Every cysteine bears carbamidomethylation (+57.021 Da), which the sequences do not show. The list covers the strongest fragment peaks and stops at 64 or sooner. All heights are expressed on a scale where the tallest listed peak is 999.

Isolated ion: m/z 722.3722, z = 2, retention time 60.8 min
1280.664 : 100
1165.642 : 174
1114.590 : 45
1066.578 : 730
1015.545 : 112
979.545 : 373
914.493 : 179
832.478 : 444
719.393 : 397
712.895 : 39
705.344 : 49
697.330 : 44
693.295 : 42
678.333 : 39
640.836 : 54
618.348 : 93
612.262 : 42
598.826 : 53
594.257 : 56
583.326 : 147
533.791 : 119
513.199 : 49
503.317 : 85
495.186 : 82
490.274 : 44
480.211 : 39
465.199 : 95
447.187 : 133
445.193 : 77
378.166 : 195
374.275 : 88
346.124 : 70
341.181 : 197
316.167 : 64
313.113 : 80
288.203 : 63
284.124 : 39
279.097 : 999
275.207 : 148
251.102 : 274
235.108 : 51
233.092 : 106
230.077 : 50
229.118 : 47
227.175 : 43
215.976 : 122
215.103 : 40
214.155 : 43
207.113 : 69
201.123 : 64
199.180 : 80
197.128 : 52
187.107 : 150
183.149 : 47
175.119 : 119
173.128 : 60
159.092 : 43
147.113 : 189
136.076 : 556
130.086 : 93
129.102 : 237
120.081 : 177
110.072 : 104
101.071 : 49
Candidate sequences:
1. YDVSFITDEVKK (confidence 0.99)
PTMs: none
Formula: C66H102N14O22
Theoretical neutral mass: 1442.7293 Da
Observed mass: 1442.730 Da
Fragment annotation: b2 279.097 | y9 1066.578 | imm. Y 136.076 | y7 832.478 | y6 719.393 | y8 979.545 | a2 251.102 | y1-H2O 129.102 | b3 378.166 | y1 147.113 | imm. F 120.081 | y10 1165.642 | int(VS) 187.107 | y2 275.207 | y10++ 583.326 | b4-H2O 447.187 | y9++ 533.791 | y11 1280.664 | b4 465.199 | y1-NH3 130.086 | y5 618.348 | y3 374.275 | y4 503.317 | int(TDEV) 445.193 | int(TDE) 346.124 | int(SF-CO) 207.113 | int(EV-CO) 201.123 | b5-H2O 594.257 | y11++ 640.836 | int(SF) 235.108 | int(EV) 229.118 | y8++ 490.274 | b5 612.262 | int(DV) 215.103

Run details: Sample from Mus musculus. Conditions of this sample: strain: C57BL/6; material: jejunum enterocytes. Digested with trypsin. Fragment ions were generated by HCD.